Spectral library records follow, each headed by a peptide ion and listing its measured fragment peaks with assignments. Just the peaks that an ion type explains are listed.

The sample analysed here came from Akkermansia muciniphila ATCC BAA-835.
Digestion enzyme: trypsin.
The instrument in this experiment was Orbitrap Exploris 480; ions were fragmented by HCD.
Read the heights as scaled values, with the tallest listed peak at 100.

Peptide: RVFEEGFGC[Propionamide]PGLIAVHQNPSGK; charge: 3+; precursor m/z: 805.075
110.0714 13 immonium H
120.0807 18 b2-NH3++
129.1022 15 y1-H2O+
147.1126 8 y1+
155.0813 15 PG internal
204.1341 16 y2+
268.1656 20 PGL internal
380.1664 8 HQN internal
384.1935 24 y7++
388.2194 33 y4+
433.7261 12 y8++
452.2860 8 PGLIA internal
469.2456 19 y9++
502.2618 22 y5+
525.7925 20 y10++
532.2849 9 b4+
548.7440 10 b9++
613.2964 11 y6-NH3+
625.7845 22 b11++
630.3206 25 y6+
659.3675 58 y13++
661.3297 15 b5+
682.3271 19 b12++
718.3508 20 b6+
738.8698 8 b13++
739.3723 8 b13++ isotope
767.3794 67 y7+
799.4066 15 prec-NH3+++
865.4211 29 b7+
866.4435 52 y8+
892.4564 8 b16++
922.4444 86 b8+
937.4859 88 y9+
956.4827 9 b17++
1013.5031 23 b18++
1050.5706 56 y10+
1068.4932 21 a9+
1096.4894 100 b9+
1163.6526 8 y11+
1220.6732 16 y12+
1250.5603 42 b11+
1317.7285 40 y13+
1363.6503 29 b12+
P(correct): 90%